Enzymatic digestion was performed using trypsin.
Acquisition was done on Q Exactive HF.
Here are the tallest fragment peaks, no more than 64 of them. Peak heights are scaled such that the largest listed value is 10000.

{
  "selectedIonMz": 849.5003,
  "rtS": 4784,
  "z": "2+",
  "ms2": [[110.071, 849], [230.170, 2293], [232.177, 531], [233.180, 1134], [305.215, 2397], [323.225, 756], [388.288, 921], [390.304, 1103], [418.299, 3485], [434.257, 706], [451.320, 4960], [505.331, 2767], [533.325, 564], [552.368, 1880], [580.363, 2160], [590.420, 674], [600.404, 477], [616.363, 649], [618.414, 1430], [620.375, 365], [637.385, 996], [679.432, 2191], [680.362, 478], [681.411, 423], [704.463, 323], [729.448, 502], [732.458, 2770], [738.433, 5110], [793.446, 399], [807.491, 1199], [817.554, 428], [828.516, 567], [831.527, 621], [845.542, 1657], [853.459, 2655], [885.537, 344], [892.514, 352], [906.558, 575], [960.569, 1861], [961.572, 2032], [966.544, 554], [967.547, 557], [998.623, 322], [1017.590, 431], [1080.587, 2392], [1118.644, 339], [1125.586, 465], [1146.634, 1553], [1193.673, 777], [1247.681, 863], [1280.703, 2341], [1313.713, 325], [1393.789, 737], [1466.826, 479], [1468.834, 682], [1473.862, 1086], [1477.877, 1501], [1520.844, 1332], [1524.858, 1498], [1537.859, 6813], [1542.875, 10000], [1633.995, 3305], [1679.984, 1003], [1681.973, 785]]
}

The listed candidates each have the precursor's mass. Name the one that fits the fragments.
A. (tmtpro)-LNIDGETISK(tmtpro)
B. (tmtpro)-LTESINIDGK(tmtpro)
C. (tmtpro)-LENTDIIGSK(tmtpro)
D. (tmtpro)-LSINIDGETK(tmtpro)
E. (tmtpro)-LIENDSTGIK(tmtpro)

(tmtpro)-LSINIDGETK(tmtpro), labeled D.

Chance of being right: 99%
Peak assignments: 305.215 is cleaved tag, 390.304 is a1+, 418.299 is b1+, 451.320 is y1+, 505.331 is b2+, 552.368 is y2+, 590.420 is a3+, 600.404 is b3-H2O+, 618.414 is b3+, 681.411 is y3+, 704.463 is a4+, 732.458 is b4+, 738.433 is y4+, 828.516 is b5-NH3+, 845.542 is b5+, 853.459 is y5+, 960.569 is b6+, 961.572 is b6+ isotope, 966.544 is y6+, 967.547 is y6+ isotope, 1017.590 is b7+, 1080.587 is y7+, 1118.644 is a8+, 1146.634 is b8+, 1193.673 is y8+, 1247.681 is b9+, 1280.703 is y9+